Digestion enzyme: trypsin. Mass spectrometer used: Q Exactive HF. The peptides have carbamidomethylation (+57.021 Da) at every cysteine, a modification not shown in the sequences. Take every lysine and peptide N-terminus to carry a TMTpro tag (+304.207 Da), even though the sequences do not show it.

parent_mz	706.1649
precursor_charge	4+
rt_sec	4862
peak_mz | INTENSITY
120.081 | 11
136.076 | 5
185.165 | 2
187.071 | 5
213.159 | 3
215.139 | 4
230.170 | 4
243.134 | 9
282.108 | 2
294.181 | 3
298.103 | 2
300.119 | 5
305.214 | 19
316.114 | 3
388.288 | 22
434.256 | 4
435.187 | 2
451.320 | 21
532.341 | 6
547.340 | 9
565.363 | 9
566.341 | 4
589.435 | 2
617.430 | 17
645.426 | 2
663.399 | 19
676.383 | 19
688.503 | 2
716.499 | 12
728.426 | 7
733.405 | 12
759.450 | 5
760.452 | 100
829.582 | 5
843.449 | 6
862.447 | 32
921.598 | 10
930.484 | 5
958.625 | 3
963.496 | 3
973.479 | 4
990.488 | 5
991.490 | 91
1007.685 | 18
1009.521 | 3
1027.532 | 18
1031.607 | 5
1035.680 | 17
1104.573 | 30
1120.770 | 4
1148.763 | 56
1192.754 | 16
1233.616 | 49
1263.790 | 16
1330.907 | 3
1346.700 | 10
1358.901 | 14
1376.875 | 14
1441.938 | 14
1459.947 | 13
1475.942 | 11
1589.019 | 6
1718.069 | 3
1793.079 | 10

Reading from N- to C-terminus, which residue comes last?
Lysine, symbol K.

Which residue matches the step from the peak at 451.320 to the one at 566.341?
Observed difference: 115.021. Matching residue: aspartate (D). Residue mass: 115.027.

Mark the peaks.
[(451.320, "y1 +K"), (566.341, "y2 +D"), (663.399, "y3 +P"), (760.452, "y4 +P"), (1192.754, "y5 +K"), (1263.790, "y6 +A"), (1376.875, "y7 +L"), (1475.942, "y8 +V"), (1589.019, "y9 +I"), (1718.069, "y10 +E"), (434.256, "b1 +E"), (547.340, "b2 +I"), (676.383, "b3 +E"), (733.405, "b4 +G"), (862.447, "b5 +E"), (991.490, "b6 +E"), (1104.573, "b7 +I"), (1233.616, "b8 +E"), (1346.700, "b9 +I"), (1031.607, "b13^2"), (973.479, "b6-H2O"), (963.496, "a6"), (185.165, "int. IV-CO"), (187.071, "int. EG"), (213.159, "int. IV"), (215.139, "int. IE-CO"), (243.134, "int. IE"), (298.103, "int. EGE-H2O"), (316.114, "int. EGE"), (617.430, "int. LAK"), (716.499, "int. VLAK"), (305.214, "tag ion")]

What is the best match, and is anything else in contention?
EIEGEEIEIVLAKPPDK
Assignment confidence: very high, 99%
Also possible: none close

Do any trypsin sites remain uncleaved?
Zero.

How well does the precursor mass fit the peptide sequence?
theoretical_mz=706.1649; error=0.0 ppm.

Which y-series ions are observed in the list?
y1, y2, y3, y4, y5, y6, y7, y8, y9 and y10.

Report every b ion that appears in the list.
b1, b2, b3, b4, b5, b6, b7, b8, b9 and b13.